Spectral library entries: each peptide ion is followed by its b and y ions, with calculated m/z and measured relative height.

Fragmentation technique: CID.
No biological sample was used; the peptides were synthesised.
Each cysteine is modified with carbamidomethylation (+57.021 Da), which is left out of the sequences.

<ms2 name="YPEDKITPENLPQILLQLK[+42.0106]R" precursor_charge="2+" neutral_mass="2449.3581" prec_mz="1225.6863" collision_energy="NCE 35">
<mz>458.309 505.193 586.367 633.288 699.451 746.372 802.480 812.535 819.922 847.420 925.619 973.594 1031.107 1053.678 1073.515 1095.628 1144.155 1150.731 1187.558 1263.815 1300.642 1377.858 1506.900 1525.753 1603.953 1638.837 1705.001 1751.921 1818.085 1865.005 1946.180 1993.064</mz>
<intensity>2 4 4 7 6 10 2 10 2 20 4 21 12 2 4 8 5 52 4 10 15 11 3 2 100 4 52 3 14 3 2 2</intensity>
<assignment>"y3" "b4" "y4" "b5" "y5" "b6" "y13++" "y6" "b14++" "b7" "y7" "y16++" "y17++" "y8" "b9" "y18++" "y19++" "y9" "b10" "y10" "b11" "y11" "y12" "b13" "y13" "b14" "y14" "b15" "y15" "b16" "y16" "b17"</assignment>
</ms2>

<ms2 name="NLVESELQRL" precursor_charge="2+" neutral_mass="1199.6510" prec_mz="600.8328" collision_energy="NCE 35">
<mz>228.134 288.203 327.203 416.262 456.245 487.269 529.346 535.285 543.277 658.388 672.320 745.420 785.404 874.463 913.463 973.531 1069.564</mz>
<intensity>18 17 37 15 13 7 17 100 7 7 6 30 8 66 12 46 2</intensity>
<assignment>"b2" "y2" "b3" "y3" "b4" "y8++" "y4" "b9++" "b5" "y5" "b6" "y6" "b7" "y7" "b8" "y8" "b9"</assignment>
</ms2>

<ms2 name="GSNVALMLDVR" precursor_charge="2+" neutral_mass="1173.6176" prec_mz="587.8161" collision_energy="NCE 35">
<mz>175.119 259.104 274.187 358.172 373.715 389.214 409.234 429.209 458.768 502.298 515.789 542.293 559.305 633.339 673.334 746.423 786.418 817.460 901.445 916.528 1000.513</mz>
<intensity>4 19 29 30 2 43 1 35 2 50 7 40 29 80 22 72 19 100 14 11 6</intensity>
<assignment>"y1" "b3" "y2" "b4" "y6++" "y3" "y7++" "b5" "y8++" "y4" "y9++" "b6" "y10++" "y5" "b7" "y6" "b8" "y7" "b9" "y8" "b10"</assignment>
</ms2>

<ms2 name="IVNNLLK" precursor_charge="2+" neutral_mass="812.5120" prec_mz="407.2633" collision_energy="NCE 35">
<mz>147.113 213.160 260.197 327.203 350.721 487.324 554.330 601.367 667.414 700.435</mz>
<intensity>3 26 3 2 3 4 2 100 4 14</intensity>
<assignment>"y1" "b2" "y2" "b3" "y6++" "y4" "b5" "y5" "b6" "y6"</assignment>
</ms2>

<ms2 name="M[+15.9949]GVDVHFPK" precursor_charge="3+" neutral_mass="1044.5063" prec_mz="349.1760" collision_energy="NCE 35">
<mz>147.113 205.064 244.166 264.650 304.133 314.184 328.147 371.698 391.234 419.159 421.232 449.743 450.208</mz>
<intensity>4 8 1 4 6 50 100 10 3 11 4 8 4</intensity>
<assignment>"y1" "b2" "y2" "y4++" "b3" "y5++" "b6++" "y6++" "y3" "b4" "y7++" "y8++" "b8++"</assignment>
</ms2>

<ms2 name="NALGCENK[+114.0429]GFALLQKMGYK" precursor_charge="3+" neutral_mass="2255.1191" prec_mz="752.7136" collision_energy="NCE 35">
<mz>299.171 356.193 367.198 434.241 490.784 498.238 516.224 526.302 599.836 603.272 626.333 628.347 638.791 645.266 695.333 806.437 815.904 867.476 870.959 879.951 945.472 950.974 973.982 979.485 980.560 1001.447 1036.027 1051.597 1055.514 1058.468 1071.545 1205.537 1255.687</mz>
<intensity>8 3 2 2 2 4 2 3 4 2 5 5 2 3 5 8 2 8 11 1 2 16 3 80 100 1 35 2 5 1 4 1 1</intensity>
<assignment>"b3" "b4" "y3" "y7++" "y8++" "y4" "b5" "y9++" "y10++" "b10++" "y5" "y11++" "b11++" "b6" "b12++" "y13++" "b14++" "y7" "y14++" "b15++" "b16++" "y15++" "b17++" "y16++" "y8" "b8" "y17++" "y9" "b18++" "b9" "y18++" "b10" "y11"</assignment>
</ms2>

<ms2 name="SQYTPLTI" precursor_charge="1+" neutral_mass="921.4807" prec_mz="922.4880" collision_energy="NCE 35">
<mz>379.161 443.286 480.209 544.334 577.262 690.346 707.397 791.393</mz>
<intensity>2 100 10 16 2 32 18 67</intensity>
<assignment>"b3" "y4" "b4" "y5" "b5" "b6" "y6" "b7"</assignment>
</ms2>

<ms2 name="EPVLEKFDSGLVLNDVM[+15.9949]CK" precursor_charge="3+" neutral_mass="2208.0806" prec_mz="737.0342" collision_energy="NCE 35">
<mz>307.143 391.662 439.255 448.204 454.179 497.738 523.264 551.774 553.247 554.280 568.298 608.316 626.307 657.851 668.274 683.821 696.393 714.393 757.355 771.414 782.317 821.402 828.928 878.462 885.924 895.401 942.466 951.979 958.488 992.000 994.470 1031.995 1040.526 1102.542 1215.626 1314.694</mz>
<intensity>10 3 4 24 23 17 1 4 18 4 2 5 2 18 30 3 4 15 2 5 100 9 8 19 7 84 14 8 1 4 22 6 1 2 3 3</intensity>
<assignment>"y2" "y6++" "b4" "y7++" "y3" "y8++" "b9++" "b10++" "y4" "y9++" "b5" "b11++" "y11++" "b12++" "y5" "y12++" "b6" "b13++" "y13++" "b14++" "y6" "y14++" "b15++" "b16++" "y15++" "y7" "y16++" "b17++" "b8" "y17++" "y8" "b18++" "y18++" "b10" "b11" "b12"</assignment>
</ms2>